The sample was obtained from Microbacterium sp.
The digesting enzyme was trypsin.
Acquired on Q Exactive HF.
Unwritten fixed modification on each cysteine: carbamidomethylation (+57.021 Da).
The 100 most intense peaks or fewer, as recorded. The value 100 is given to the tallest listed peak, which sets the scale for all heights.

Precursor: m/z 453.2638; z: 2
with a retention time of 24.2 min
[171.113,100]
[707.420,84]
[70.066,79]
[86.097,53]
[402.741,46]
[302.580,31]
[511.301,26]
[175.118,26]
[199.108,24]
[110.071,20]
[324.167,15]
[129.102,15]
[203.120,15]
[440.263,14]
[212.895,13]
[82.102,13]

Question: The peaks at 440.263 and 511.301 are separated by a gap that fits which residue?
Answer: The match is alanine (A): gap 71.038, residue mass 71.037.

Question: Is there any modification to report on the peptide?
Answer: No, there is none to report.

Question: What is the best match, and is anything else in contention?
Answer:
1) TPPVAAPPR [very high]

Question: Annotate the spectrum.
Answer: y1 at 175.118; y4 at 440.263; y5 at 511.301; y7 at 707.420; y8^2 at 402.741; b2 at 199.108; a2 at 171.113; immonium P at 70.066

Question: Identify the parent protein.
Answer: ABC transporter permease (NMQ05_01805, A0ACD4B6P9, Microbacterium maritypicum), residues 29 to 37 (shared; other genes: 2).

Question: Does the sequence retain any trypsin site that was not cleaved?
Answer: Missed sites: 0.